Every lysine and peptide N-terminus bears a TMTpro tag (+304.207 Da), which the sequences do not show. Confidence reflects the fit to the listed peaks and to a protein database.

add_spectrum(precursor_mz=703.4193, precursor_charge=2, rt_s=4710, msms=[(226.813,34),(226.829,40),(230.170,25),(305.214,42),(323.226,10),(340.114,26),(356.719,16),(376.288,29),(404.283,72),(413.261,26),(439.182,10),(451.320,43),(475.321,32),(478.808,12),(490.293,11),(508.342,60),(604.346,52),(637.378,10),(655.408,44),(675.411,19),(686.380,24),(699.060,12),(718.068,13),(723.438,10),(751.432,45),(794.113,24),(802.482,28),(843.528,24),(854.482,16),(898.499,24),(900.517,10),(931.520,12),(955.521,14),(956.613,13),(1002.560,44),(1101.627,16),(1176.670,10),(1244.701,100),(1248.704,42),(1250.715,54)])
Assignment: VAEFFGK
Conf.: 99%
Modified residues: only the fixed ones
Formula: C55[13C]14H106N10[15N]4O16
Monoisotopic mass: 1404.8262 Da
Mass error: -1.6 ppm
Share of listed intensity explained: 44%
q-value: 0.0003
Measured neutral mass: 1404.824 Da
Identified fragments: y1 = 451.320 | y2 = 508.342 | y3 = 655.408 | y4 = 802.482 | y5 = 931.520 | y6 = 1002.560 | b1 = 404.283 | b2 = 475.321 | b4 = 751.432 | b5 = 898.499 | b6 = 955.521 | a1 = 376.288 | a4 = 723.438 | whole tag = 305.214

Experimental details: Proteolysis was carried out with trypsin. MS used: Orbitrap Fusion Lumos.